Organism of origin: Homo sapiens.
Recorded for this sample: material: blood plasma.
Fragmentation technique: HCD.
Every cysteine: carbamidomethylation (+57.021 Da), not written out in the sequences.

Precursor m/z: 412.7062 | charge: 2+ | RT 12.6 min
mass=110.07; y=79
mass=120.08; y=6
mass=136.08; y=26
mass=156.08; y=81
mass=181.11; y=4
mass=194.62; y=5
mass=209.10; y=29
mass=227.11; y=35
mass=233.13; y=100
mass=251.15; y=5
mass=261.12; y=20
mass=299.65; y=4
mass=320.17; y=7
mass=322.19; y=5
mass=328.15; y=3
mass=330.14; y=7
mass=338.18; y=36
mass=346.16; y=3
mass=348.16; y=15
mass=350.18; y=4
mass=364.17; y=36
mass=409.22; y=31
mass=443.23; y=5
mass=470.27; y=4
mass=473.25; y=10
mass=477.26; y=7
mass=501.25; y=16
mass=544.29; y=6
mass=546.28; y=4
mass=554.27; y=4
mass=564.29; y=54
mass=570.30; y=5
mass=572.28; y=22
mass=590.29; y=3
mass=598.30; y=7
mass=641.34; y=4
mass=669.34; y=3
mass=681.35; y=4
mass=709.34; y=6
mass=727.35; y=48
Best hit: PYSIHAH (confidence 0.80) / PYSLHAH (confidence 0.15)
The I/L forms fit the peaks equally well.
Identified fragments (first sequence): 110.07 (immonium H), 136.08 (immonium Y), 156.08 (y1), 209.10 (y2-H2O), 227.11 (y2), 233.13 (a2), 251.15 (internal IH), 261.12 (b2), 299.65 (b5++), 320.17 (internal SIH-H2O), 322.19 (internal IHA), 330.14 (b3-H2O), 338.18 (internal SIH), 346.16 (y3-H2O), 348.16 (b3), 364.17 (y3), 409.22 (internal SIHA), 443.23 (b4-H2O), 477.26 (y4), 501.25 (internal YSIH), 546.28 (y5-H2O), 564.29 (y5), 570.30 (a5), 598.30 (b5), 641.34 (a6), 669.34 (b6), 709.34 (y6-H2O), 727.35 (y6)